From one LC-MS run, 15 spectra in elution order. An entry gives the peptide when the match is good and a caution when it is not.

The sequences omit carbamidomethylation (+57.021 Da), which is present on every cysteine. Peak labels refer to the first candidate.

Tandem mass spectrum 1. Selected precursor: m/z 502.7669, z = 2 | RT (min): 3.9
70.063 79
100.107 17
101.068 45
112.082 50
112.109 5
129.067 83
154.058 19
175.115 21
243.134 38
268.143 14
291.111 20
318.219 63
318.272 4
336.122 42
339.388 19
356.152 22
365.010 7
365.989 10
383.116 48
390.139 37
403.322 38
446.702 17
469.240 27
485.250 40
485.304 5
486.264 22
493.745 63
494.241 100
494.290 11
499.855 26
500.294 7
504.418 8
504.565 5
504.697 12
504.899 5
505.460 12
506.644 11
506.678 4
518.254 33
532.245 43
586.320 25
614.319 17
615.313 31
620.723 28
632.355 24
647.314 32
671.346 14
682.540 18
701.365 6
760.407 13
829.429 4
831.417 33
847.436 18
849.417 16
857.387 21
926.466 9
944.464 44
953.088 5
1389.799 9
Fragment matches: 469.240 [b4-NH3] | 486.264 [b4] | 493.745 [parent-NH3++] | 614.319 [b5] | 647.314 [y5] | 701.365 [b6] | 760.407 [y6] | 829.429 [b7] | 847.436 [y7]
Top candidate: RSIEQSQR as its M+1 isotope
Estimated confidence: fairly confident
Not ruled out: -
Share of listed intensity explained: 13%
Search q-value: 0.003

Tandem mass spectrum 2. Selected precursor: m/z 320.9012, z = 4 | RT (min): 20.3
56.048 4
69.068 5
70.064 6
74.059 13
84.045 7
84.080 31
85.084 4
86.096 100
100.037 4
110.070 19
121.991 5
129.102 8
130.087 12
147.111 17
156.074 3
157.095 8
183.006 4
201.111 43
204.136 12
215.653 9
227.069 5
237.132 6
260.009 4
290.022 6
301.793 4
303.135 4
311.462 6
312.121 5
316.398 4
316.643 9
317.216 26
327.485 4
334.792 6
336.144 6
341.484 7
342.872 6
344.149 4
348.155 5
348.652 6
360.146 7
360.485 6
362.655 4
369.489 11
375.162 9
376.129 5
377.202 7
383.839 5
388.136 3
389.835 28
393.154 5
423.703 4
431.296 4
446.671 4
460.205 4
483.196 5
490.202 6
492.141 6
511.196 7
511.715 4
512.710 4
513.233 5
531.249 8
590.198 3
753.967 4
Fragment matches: no assignments
Top candidate: unassigned

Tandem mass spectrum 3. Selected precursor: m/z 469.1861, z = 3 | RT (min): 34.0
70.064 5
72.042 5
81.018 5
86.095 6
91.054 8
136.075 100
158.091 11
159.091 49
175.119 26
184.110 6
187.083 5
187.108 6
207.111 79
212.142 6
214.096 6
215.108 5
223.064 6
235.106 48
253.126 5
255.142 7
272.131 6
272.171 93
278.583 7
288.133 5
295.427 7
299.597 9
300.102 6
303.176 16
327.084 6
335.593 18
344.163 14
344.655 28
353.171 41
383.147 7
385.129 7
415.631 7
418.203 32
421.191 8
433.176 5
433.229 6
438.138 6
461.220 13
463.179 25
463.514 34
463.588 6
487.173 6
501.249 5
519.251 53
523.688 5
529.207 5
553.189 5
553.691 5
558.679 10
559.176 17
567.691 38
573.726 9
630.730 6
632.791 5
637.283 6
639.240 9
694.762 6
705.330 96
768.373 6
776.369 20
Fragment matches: 70.064 [immonium P] | 136.075 [immonium Y] | 158.091 [y1-NH3] | 175.119 [y1] | 255.142 [y2-NH3] | 272.171 [y2] | 463.179 [parent-H2O+++] | 463.514 [parent-NH3+++] | 573.726 [y10++] | 630.730 [y11-NH3++] | 637.283 [y5] | 639.240 [y11++]
Top candidate: QMAGEDVSYDPR plus a calcium ion in place of two protons (+37.947 Da), site not determined
Estimated confidence: doubtful
Not ruled out: -

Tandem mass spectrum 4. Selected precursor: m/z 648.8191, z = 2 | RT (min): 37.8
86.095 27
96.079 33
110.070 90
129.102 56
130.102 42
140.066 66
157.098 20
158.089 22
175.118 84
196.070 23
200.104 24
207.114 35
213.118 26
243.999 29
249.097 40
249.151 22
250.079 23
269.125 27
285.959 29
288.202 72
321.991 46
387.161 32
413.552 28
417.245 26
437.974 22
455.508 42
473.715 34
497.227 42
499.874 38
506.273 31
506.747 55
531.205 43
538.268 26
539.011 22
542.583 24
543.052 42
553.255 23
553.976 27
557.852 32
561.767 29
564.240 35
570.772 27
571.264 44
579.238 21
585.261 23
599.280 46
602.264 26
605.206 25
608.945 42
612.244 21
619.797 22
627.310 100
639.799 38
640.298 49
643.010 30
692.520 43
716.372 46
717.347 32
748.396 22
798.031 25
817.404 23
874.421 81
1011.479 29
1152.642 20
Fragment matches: 86.095 [immonium L/I] | 110.070 [immonium H] | 129.102 [a1] | 157.098 [b1] | 158.089 [y1-NH3] | 175.118 [y1] | 288.202 [y2] | 417.245 [y3] | 561.767 [b10++] | 570.772 [y10++] | 639.799 [parent-H2O++] | 640.298 [parent-NH3++] | 817.404 [y7] | 874.421 [y8] | 1011.479 [y9]
Top candidate: (+43.01)-IEHGTPSDEIR
Estimated confidence: fairly confident
Not ruled out: -
Mass error: +10.1 ppm
Share of listed intensity explained: 29%
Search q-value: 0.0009

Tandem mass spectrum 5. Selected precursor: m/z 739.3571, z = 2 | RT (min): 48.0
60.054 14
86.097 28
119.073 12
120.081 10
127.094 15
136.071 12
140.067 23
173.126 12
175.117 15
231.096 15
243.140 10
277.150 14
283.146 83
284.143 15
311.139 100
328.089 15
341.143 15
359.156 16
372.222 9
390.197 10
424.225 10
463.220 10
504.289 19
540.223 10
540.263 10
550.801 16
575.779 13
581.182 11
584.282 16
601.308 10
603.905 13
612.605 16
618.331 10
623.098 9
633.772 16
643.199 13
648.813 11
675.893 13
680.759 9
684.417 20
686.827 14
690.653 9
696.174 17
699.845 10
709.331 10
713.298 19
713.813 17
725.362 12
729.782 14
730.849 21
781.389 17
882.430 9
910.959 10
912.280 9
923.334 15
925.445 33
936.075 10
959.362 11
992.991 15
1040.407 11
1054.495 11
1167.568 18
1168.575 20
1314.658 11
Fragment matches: 86.097 [immonium L/I] | 120.081 [immonium F] | 175.117 [y1] | 283.146 [a2] | 311.139 [b2] | 424.225 [b3] | 463.220 [y8++] | 504.289 [y4] | 575.779 [y10-NH3++] | 584.282 [y10++] | 601.308 [y5-NH3] | 618.331 [y5] | 648.813 [y11-H2O++] | 730.849 [parent-NH3++] | 781.389 [y6] | 925.445 [y8] | 1054.495 [y9] | 1167.568 [y10] | 1168.575 [y10 M+1] | 1314.658 [y11]
Top candidate: YFLESGYNGTK(+43.01)R
Estimated confidence: leaning
Not ruled out: -

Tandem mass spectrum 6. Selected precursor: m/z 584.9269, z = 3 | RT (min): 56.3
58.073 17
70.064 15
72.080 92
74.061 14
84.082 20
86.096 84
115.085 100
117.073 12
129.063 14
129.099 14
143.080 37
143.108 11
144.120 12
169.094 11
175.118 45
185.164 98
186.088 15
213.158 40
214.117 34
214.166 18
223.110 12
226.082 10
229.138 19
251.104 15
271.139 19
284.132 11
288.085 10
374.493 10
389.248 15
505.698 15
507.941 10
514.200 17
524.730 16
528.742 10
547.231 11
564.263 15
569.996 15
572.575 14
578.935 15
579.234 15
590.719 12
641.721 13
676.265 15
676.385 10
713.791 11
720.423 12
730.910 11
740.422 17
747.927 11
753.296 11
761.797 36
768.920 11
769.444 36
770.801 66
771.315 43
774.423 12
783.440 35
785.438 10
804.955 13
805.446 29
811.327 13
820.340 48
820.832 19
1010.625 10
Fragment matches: no assignments
Top candidate: unidentified

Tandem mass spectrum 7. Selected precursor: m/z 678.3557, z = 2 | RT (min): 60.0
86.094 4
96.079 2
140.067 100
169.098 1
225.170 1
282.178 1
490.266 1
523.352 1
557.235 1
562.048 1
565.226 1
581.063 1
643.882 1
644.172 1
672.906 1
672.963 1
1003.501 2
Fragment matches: 86.094 [immonium L/I] | 169.098 [b2] | 282.178 [b3] | 490.266 [y4] | 1003.501 [y9]
Top candidate: PALAEGDLVISDR
Estimated confidence: tentative
Not ruled out: -

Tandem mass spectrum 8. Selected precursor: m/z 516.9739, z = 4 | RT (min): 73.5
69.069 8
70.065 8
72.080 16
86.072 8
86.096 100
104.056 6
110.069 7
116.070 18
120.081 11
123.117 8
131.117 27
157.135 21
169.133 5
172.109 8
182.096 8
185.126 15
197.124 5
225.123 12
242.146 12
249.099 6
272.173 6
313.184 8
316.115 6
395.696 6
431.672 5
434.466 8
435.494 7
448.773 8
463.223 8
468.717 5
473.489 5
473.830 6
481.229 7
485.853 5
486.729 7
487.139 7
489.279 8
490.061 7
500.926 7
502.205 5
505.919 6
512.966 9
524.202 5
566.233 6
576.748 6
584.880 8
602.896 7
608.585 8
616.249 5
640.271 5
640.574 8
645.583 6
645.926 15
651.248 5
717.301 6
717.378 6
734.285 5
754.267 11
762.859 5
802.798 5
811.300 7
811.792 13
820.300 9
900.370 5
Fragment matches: no assignments
Top candidate: no reliable match

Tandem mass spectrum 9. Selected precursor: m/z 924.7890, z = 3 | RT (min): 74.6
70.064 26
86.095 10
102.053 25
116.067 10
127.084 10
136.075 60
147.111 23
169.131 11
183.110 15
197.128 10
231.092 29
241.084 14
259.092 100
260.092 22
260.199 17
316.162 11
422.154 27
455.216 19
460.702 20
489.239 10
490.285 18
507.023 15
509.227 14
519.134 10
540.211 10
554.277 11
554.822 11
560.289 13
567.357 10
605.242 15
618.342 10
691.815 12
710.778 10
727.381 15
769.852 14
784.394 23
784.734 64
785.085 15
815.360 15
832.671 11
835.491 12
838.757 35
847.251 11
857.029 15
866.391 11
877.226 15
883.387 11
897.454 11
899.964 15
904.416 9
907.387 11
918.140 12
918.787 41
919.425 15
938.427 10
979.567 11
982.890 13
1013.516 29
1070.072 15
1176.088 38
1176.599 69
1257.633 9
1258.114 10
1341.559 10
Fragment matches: 70.064 [immonium P] | 86.095 [immonium L/I] | 102.053 [a1] | 136.075 [immonium Y] | 147.111 [y1] | 197.128 [internal PV] | 241.084 [b2-H2O] | 259.092 [b2] | 260.199 [y2] | 422.154 [b3] | 455.216 [internal PDIE] | 490.285 [y9++] | 554.277 [internal PDIEV] | 567.357 [y5] | 618.342 [y13++] | 838.757 [y24+++] | 918.787 [parent-H2O+++] | 979.567 [y9] | 1013.516 [y20++] | 1070.072 [y21++] | 1176.088 [y23++] | 1176.599 [y23++ M+1] | 1257.633 [y24++] | 1341.559 [b11]
Top candidate: EEYPDIEVTENPVAGGAGQNLHAVIK with a sodium ion in place of a proton (+21.982 Da); the site is not settled
Estimated confidence: tentative
Not ruled out: -

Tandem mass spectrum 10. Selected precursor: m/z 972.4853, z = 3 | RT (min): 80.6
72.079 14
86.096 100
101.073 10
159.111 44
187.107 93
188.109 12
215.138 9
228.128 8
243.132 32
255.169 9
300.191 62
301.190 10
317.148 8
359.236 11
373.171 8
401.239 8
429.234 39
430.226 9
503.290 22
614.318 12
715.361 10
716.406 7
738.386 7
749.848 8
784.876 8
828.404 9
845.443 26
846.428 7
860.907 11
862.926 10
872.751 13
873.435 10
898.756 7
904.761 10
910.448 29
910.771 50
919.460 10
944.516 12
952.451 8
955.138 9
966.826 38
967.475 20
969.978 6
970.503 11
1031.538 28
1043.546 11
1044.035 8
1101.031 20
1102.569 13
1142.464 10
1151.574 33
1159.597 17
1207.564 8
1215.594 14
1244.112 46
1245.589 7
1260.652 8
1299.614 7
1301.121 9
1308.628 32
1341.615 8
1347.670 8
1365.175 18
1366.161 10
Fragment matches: no assignments
Top candidate: no reliable match

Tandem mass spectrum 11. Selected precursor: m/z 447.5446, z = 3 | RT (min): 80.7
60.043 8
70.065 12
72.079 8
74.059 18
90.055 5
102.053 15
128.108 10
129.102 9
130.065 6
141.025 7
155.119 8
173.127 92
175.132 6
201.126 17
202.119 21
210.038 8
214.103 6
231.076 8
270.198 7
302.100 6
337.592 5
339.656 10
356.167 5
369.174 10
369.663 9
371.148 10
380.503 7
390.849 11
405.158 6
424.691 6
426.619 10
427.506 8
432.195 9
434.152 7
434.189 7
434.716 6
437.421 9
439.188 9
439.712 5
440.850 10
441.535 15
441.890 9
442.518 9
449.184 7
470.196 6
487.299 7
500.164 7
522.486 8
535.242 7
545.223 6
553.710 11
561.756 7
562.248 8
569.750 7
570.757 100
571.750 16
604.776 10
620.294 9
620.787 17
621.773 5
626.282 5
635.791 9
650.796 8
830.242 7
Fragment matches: no assignments
Top candidate: unassigned

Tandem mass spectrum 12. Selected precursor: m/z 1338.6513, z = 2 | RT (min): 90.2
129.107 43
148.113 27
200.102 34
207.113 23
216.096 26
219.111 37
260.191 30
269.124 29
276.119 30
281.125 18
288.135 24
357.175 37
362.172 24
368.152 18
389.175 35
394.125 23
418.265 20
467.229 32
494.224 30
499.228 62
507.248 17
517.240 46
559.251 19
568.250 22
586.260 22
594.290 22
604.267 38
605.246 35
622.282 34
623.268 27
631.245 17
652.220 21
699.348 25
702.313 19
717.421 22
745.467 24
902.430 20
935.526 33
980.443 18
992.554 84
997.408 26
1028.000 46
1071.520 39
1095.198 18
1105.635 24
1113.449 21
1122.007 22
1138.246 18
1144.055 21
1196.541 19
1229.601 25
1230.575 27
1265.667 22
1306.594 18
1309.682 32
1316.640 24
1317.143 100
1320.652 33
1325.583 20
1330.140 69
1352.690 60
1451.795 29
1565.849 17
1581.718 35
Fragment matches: 219.111 [b2] | 276.119 [internal STS] | 394.125 [internal DYD] | 418.265 [y4] | 517.240 [b5-H2O] | 594.290 [a6] | 604.267 [b6-H2O] | 605.246 [b6-NH3] | 622.282 [b6] | 702.313 [b7-NH3] | 717.421 [y6] | 935.526 [y8] | 992.554 [y9] | 997.408 [b9] | 1028.000 [y18++] | 1071.520 [y19++] | 1105.635 [y10] | 1229.601 [y22++] | 1265.667 [y11] | 1306.594 [b12-H2O] | 1330.140 [parent-NH3++] | 1352.690 [y12]
Top candidate: FAQSTSPDYDLVSCIGFAQK(+43.01)SALK
Estimated confidence: leaning
Not ruled out: -

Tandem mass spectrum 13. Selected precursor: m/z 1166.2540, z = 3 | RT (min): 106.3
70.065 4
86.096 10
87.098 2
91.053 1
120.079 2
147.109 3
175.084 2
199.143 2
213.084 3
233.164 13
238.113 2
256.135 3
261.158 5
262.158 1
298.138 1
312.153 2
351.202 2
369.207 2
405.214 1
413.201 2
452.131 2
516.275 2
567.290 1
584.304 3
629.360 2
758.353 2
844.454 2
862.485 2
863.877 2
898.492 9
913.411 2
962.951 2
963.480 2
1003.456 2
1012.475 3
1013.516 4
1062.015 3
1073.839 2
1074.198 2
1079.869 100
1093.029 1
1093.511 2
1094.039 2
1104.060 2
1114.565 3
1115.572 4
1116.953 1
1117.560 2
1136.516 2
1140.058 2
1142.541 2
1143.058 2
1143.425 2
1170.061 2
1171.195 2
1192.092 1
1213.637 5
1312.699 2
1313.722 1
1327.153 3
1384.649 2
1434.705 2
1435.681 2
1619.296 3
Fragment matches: 70.065 [immonium P] | 86.096 [immonium L/I] | 87.098 [immonium L/I M+1] | 120.079 [immonium F] | 147.109 [y1] | 233.164 [a2] | 261.158 [b2] | 413.201 [internal VTDP] | 516.275 [b5] | 584.304 [internal PGTLTN] | 629.360 [b6] | 844.454 [b8] | 898.492 [y9] | 1013.516 [y10] | 1104.060 [y21++] | 1114.565 [y11] | 1115.572 [y11 M+1] | 1213.637 [y12] | 1312.699 [y13] | 1327.153 [y25++] | 1434.705 [y27++]
Top candidate: FIPGTLTNPDYAGYIEPDVVVVTDPIGDAQAVK and a sodium ion in place of a proton (+21.982 Da), position not fixed by the fragments
Estimated confidence: tentative
Not ruled out: -

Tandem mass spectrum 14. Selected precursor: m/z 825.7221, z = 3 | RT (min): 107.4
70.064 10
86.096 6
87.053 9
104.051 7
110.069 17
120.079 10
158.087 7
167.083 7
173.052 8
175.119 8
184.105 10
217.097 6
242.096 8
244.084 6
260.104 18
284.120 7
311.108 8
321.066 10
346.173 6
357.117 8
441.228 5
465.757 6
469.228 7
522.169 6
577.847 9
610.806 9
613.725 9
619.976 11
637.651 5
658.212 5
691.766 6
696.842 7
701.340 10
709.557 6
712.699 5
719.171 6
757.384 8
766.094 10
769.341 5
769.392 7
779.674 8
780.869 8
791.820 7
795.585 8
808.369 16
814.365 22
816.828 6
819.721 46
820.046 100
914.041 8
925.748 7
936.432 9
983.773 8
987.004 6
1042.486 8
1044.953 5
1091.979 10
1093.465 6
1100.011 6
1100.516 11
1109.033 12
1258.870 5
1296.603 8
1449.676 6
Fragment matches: no assignments
Top candidate: unidentified

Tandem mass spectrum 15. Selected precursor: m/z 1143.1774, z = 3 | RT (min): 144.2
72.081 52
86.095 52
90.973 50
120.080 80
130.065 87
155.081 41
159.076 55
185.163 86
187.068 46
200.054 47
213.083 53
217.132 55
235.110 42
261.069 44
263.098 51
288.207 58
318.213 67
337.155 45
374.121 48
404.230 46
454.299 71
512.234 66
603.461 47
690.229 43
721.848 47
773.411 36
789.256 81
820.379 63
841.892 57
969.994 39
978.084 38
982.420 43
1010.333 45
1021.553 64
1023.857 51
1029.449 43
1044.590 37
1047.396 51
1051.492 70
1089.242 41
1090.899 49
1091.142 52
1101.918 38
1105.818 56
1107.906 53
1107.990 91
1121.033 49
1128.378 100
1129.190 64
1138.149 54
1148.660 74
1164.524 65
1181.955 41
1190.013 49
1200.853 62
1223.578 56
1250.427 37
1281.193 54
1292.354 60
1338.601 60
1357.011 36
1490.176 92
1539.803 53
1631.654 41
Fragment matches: no assignments
Top candidate: no peptide assigned

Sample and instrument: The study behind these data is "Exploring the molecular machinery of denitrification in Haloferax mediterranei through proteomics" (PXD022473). The biological material was derived from Haloferax mediterranei ATCC 33500. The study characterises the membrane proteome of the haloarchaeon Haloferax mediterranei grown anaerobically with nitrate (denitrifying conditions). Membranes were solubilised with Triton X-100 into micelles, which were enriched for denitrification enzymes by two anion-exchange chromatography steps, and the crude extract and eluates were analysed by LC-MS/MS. Enzyme: trypsin. Fragmentation mode: CID.